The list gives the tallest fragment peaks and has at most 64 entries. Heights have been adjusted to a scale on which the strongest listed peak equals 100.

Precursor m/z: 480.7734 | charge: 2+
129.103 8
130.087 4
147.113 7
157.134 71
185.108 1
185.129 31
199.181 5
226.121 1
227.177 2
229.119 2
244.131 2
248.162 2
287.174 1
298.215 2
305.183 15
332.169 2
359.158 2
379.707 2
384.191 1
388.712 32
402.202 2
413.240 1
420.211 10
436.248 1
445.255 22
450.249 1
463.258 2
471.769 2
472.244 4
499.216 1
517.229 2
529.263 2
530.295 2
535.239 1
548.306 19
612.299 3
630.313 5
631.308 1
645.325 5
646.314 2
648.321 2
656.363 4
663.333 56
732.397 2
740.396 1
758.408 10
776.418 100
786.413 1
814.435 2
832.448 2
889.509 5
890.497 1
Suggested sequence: ALLDKDGTK
Estimated confidence: 0.99
Formula: C41H73N11O15; Theoretical neutral mass: 959.5288 Da; Precursor error: +3.6 ppm; Bonds covered: 8 of 8; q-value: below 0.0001; Source protein: Amino acid ABC transporter, periplasmic-binding protein (DVU_0712, Q72E67)
Fragment annotation: {"129.103": "y1-H2O", "130.087": "y1-NH3", "147.113": "y1", "157.134": "a2", "185.129": "b2", "199.181": "int. LL-CO", "227.177": "int. LL", "229.119": "int. LD", "244.131": "int. DK", "248.162": "y2", "287.174": "y3-H2O", "298.215": "b3", "305.183": "y3", "332.169": "y6^2", "359.158": "int. DKD", "379.707": "y7-H2O^2", "388.712": "y7^2", "402.202": "y4-H2O", "413.240": "b4", "420.211": "y4", "436.248": "y8-H2O^2", "445.255": "y8^2", "471.769": "precursor-H2O^2", "472.244": "int. LDKD", "530.295": "y5-H2O", "548.306": "y5", "645.325": "y6-H2O", "656.363": "b6", "663.333": "y6", "758.408": "y7-H2O", "776.418": "y7", "814.435": "b8", "889.509": "y8"}

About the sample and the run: Species listed for the study: Nitratidesulfovibrio vulgaris str. Hildenborough and Methanococcus maripaludis S2. Sample conditions: material: whole cells; medium: CCMA medium, anaerobic, 37 °C; time: stationary phase. The proteins were cleaved with trypsin. Acquisition details: instrument Orbitrap Exploris 480, fragmentation HCD.